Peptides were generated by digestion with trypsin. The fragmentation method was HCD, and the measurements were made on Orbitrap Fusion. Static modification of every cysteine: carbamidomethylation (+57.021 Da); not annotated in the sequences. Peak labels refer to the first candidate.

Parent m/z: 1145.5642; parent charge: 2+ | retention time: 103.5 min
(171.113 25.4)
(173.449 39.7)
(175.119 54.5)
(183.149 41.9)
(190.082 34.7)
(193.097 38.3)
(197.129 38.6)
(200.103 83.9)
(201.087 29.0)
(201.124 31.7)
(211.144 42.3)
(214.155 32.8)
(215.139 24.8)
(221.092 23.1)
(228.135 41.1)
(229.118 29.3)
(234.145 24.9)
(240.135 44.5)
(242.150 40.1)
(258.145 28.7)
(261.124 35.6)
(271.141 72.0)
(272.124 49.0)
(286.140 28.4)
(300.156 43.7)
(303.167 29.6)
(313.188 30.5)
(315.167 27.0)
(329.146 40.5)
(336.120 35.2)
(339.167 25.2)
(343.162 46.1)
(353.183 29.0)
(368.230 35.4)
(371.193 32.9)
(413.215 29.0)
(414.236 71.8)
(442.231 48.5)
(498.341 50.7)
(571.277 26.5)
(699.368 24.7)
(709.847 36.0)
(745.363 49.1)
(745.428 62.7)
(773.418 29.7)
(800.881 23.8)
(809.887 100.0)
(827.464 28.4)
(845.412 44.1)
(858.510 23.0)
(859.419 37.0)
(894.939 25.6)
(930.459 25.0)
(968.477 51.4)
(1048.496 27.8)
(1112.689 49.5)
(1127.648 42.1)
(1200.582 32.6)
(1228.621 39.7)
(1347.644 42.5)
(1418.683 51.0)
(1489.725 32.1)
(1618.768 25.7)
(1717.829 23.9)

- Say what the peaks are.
  y2 +NG at 190.082 | y3 +I at 303.167 | b3 +VGD at 272.124 | b4 +G at 329.146 | b5 +I at 442.231 | b6 +E at 571.277 | b7 +K at 699.368 | b8 +K at 827.464 | b11 +EED at 1200.582 | b12 +F at 1347.644 | b13 +A at 1418.683 | b13(2+) at 709.847 | b14 +A at 1489.725 | b14(2+) at 745.363 | b15 +E at 1618.768 | b15(2+) at 809.887 | b16 +V at 1717.829 | b16(2+) at 859.419 | b17(2+) +A at 894.939 | b18(2+) +A at 930.459 | y3-NH3 at 286.140 | y4-H2O at 413.215 | b15-H2O(2+) at 800.881 | a5 at 414.236 | internal VAA at 242.150 | internal AAQ at 271.141 | internal GIE at 300.156 | internal AQI at 313.188 | internal GDGI at 343.162 | internal AAEV at 371.193

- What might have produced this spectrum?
  VGDGIEKKEEDFAAEVAAQING
Confidence in the match: very high
Alternatives: none

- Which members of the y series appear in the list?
  y2 and y3.

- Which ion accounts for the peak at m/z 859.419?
  m/z 859.419 represents b16(2+), namely the first 16 residues (VGDGIEKKEEDFAAEV), charge 2+.

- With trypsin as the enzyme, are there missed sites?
  Uncut after K7 and K8; total 2.